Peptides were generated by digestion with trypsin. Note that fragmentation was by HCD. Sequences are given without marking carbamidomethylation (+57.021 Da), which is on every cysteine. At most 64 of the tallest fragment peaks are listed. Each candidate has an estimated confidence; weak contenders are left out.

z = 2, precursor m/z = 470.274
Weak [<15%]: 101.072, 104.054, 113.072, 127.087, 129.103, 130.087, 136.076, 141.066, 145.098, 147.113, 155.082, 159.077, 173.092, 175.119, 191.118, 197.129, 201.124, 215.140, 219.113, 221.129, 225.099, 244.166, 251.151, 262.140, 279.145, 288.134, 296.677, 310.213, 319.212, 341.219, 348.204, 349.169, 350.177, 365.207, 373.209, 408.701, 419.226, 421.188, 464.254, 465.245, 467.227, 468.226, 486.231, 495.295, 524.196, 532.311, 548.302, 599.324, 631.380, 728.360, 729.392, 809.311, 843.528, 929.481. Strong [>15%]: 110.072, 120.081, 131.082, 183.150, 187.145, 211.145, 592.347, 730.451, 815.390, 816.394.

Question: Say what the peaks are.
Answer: y1 +K at 147.11, y2 +P at 244.17, y3 +P at 341.22, y5 +PG at 495.30, y6 +P at 592.35, y6^2 at 296.68, y7^2 +H at 365.21, b2 +PL at 211.15, b3 +H at 348.20, y1-H2O at 129.10, y1-NH3 at 130.09, a2 at 183.15, imm H at 110.07

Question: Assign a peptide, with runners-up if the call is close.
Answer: PLHPPGPPK 99%

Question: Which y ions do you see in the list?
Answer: y1, y2, y3, y5, y6 and y7.